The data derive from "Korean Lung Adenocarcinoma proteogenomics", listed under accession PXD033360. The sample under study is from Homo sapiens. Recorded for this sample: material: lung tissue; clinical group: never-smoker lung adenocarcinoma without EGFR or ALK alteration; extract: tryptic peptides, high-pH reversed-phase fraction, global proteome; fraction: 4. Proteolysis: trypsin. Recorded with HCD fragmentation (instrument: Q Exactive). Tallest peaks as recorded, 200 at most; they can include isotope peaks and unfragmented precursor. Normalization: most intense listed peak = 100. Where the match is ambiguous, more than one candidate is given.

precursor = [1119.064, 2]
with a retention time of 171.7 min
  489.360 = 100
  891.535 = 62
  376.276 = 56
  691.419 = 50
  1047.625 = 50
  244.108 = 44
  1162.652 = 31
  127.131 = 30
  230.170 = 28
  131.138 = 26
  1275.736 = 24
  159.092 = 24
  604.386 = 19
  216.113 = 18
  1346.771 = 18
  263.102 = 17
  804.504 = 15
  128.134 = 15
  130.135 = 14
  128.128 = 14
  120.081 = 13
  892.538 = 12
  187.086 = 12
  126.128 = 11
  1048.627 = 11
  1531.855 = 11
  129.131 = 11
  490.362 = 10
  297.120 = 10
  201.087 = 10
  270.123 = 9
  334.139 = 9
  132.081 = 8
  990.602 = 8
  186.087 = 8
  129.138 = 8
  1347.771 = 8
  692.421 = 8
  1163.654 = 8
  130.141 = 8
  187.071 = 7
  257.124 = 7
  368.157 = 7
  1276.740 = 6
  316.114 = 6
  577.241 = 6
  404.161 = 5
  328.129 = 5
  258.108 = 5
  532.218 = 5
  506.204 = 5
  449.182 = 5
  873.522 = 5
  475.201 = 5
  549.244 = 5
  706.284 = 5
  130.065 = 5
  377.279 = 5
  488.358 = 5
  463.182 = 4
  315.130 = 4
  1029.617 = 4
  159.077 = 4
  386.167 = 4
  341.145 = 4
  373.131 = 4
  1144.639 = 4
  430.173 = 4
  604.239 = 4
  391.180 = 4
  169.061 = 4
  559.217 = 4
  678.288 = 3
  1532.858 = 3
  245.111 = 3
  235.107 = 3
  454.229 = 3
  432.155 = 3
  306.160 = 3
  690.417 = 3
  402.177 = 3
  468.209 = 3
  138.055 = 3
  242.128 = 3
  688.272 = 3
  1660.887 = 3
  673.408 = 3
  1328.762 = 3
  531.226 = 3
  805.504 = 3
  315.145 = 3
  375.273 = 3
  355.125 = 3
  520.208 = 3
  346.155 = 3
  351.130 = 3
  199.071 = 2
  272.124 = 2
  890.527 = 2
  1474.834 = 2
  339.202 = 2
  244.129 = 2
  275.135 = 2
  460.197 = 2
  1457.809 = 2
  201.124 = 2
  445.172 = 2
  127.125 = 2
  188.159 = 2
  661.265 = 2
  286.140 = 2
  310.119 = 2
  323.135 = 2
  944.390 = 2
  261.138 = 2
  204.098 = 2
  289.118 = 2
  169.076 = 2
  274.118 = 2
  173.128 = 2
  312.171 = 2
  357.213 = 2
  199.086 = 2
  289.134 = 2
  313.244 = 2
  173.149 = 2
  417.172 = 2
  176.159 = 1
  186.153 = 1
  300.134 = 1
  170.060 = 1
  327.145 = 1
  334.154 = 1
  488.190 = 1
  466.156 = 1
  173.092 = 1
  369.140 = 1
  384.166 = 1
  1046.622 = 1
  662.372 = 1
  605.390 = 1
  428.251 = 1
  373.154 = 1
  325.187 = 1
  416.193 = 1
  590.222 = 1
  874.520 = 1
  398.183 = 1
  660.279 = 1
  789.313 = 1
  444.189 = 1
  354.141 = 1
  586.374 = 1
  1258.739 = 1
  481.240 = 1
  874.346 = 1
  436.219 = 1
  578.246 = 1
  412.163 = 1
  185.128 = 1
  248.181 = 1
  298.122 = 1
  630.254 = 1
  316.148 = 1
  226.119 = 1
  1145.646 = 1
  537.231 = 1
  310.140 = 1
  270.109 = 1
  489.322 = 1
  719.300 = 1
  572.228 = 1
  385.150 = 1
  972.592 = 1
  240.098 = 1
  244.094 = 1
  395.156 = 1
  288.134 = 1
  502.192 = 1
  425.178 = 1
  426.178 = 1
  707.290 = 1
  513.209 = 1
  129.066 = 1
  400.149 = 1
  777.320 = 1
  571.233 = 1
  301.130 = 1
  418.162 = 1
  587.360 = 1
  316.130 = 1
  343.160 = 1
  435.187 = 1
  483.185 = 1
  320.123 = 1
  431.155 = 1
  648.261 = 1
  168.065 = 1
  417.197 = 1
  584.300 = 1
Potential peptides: {"GWFDAEGQALDGVSISDLK(tmt)": 0.99}
Formula: C97[13C]4H154N23[15N]O33
Monoisotopic mass: 2236.1215 Da
Matched intensity: 81%
Cleavages seen: 17 of 18
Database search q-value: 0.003
Source protein: Replication protein A 70 kDa DNA-binding subunit (RPA1, P27694)
Stretches of unproven order: G1-W2
Fragment ions: {"489.360": "y2", "891.535": "y6", "376.276": "y1", "691.419": "y4", "1047.625": "y8", "244.108": "b2", "1162.652": "y9", "127.131": "tag reporter", "230.170": "tag ion", "131.138": "tag reporter", "1275.736": "y10", "159.092": "immonium W", "604.386": "y3", "216.113": "a2", "1346.771": "y11", "263.102": "internal-FD", "804.504": "y5", "128.134": "tag reporter", "130.135": "tag reporter", "128.128": "tag reporter", "120.081": "immonium F", "892.538": "y6 isotope", "126.128": "tag reporter", "1048.627": "y8 isotope", "1531.855": "y13", "129.131": "tag reporter", "490.362": "y2 isotope", "297.120": "internal-EGQ-H2O", "201.087": "internal-AE", "334.139": "internal-FDA", "990.602": "y7", "186.087": "internal-GQ", "129.138": "tag reporter", "1347.771": "y11 isotope", "692.421": "y4 isotope", "1163.654": "y9 isotope", "130.141": "tag reporter", "187.071": "internal-DA", "257.124": "internal-GQA", "1276.740": "y10 isotope", "316.114": "internal-DAE", "577.241": "b5", "258.108": "internal-AEG", "506.204": "b4", "449.182": "internal-WFD", "873.522": "y6-H2O", "549.244": "a5", "706.284": "b6", "377.279": "y1 isotope", "463.182": "internal-FDAE", "315.130": "internal-EGQ", "1029.617": "y8-H2O", "159.077": "internal-DA-CO", "386.167": "internal-AEGQ", "1144.639": "y9-H2O", "391.180": "b3", "678.288": "a6", "1532.858": "y13 isotope", "245.111": "b2 isotope", "235.107": "internal-FD-CO", "306.160": "internal-WF-CO", "688.272": "b6-H2O", "1660.887": "y14", "673.408": "y4-H2O", "1328.762": "y11-H2O", "805.504": "y5 isotope", "272.124": "internal-DGV", "1474.834": "y12", "244.129": "internal-GVS", "1457.809": "y12-NH3", "201.124": "internal-SI", "127.125": "tag reporter", "286.140": "internal-LDG", "944.390": "b9-H2O", "173.128": "internal-SI-CO", "357.213": "internal-GVSI", "334.154": "internal-WF", "488.190": "b4-H2O", "173.092": "internal-AE-CO", "605.390": "y3 isotope", "874.520": "y6-H2O isotope", "586.374": "y3-H2O", "578.246": "b5 isotope", "185.128": "internal-AL", "298.122": "internal-EGQ-H2O isotope", "316.148": "internal-ISD", "226.119": "internal-GVS-H2O", "1145.646": "y9-H2O isotope", "972.592": "y7-H2O", "240.098": "internal-AEG-H2O", "707.290": "b6 isotope", "587.360": "y3-NH3", "316.130": "internal-EGQ isotope"}